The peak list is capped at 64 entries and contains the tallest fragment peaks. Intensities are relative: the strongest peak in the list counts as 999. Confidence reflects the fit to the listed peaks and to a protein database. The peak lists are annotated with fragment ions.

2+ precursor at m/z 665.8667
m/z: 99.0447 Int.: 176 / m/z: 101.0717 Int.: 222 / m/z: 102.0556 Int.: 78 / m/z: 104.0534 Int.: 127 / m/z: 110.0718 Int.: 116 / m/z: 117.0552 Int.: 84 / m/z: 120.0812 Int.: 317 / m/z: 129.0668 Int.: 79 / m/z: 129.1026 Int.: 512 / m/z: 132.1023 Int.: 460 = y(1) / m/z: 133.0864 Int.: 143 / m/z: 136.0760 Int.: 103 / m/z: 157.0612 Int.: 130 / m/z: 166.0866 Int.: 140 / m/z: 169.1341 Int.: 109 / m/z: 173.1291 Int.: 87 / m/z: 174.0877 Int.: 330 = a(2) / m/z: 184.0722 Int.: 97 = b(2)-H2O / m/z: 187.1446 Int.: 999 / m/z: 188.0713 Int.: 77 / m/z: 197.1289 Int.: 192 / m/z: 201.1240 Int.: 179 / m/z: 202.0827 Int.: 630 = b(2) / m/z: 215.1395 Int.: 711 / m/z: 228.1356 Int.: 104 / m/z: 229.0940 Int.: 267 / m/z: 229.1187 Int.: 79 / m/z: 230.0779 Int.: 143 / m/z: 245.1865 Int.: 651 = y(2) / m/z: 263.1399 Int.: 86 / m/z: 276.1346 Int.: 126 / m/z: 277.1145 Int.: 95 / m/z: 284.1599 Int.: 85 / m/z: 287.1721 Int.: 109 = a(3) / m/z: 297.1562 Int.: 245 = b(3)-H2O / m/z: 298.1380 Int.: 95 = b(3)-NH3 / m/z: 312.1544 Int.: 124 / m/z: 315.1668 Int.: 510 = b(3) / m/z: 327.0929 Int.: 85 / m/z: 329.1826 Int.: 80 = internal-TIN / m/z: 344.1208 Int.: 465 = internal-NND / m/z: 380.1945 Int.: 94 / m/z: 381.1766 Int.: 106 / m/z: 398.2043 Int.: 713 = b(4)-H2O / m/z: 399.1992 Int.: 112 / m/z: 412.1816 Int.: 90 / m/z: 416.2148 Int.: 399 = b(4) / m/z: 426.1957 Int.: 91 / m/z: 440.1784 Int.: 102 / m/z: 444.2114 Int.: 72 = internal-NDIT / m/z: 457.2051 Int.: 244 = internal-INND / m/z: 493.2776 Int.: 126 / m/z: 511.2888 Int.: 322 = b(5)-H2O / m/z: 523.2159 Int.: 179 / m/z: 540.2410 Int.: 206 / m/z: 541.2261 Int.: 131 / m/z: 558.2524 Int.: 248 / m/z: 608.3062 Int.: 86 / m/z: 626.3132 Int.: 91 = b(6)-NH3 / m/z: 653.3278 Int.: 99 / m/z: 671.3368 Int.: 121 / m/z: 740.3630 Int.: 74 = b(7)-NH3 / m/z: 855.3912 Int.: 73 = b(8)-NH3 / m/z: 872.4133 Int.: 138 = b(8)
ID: NSLTINNDITLL
ID confidence: near certain
PTMs: none
Monoisotopic mass: 1329.7140 Da
Mass error: +3.6 ppm
Explained intensity: 43%
Bonds covered: 6 of 11
Order not shown by the fragments: N1-S2, I5-D8, I9-T10

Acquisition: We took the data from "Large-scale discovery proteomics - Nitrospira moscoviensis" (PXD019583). Species sampled: Nitrospira moscoviensis. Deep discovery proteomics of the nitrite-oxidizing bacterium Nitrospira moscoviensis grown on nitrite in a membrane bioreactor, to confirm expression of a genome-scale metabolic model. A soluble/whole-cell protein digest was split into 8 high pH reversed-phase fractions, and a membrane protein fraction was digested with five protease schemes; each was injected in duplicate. The proteins underwent chymotrypsin digestion. Acquisition was done on Q Exactive.